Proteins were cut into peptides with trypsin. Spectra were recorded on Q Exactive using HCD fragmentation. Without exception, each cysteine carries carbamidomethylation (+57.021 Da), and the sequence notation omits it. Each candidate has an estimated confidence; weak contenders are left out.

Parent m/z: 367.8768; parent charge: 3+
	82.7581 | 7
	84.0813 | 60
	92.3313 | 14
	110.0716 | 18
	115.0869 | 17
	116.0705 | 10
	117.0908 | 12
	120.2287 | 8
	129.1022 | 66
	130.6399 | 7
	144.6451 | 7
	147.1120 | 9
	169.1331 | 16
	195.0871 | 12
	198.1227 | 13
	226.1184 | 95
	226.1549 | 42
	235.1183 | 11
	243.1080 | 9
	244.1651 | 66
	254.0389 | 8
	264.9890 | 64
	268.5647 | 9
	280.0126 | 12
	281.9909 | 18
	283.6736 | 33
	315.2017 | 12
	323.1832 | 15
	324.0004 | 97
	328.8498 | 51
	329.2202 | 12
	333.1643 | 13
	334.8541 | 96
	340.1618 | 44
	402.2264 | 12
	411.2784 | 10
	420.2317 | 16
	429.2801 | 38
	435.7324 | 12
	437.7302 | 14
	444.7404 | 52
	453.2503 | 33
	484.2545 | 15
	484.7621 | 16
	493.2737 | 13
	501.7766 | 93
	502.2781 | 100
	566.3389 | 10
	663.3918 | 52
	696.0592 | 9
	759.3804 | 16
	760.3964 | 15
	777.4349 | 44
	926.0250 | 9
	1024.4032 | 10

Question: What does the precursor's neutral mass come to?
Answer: Multiplying (m/z − 1.00728) by 3 gives a neutral mass of 1100.609 Da.

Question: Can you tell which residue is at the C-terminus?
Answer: Lysine, i.e. K.

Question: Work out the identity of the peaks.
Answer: {"147.11": "y(1)", "244.17": "y(2)", "429.28": "y(4)", "566.34": "y(5)", "283.67": "y(5)^2", "663.39": "y(6)", "777.43": "y(7)", "453.25": "y(8)^2", "501.78": "y(9)^2", "334.85": "y(9)^3", "129.10": "y(1)-H2O", "226.15": "y(2)-H2O", "444.74": "y(8)-NH3^2", "169.13": "a(2)", "323.18": "HGK internal", "340.16": "PQN internal", "420.23": "PHGK internal", "84.08": "imm(K-NH3)", "110.07": "imm(H)", "502.28": "y(9)^2+i"}

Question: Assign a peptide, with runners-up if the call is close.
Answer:
  VPQNPHGKPK (high, 99%)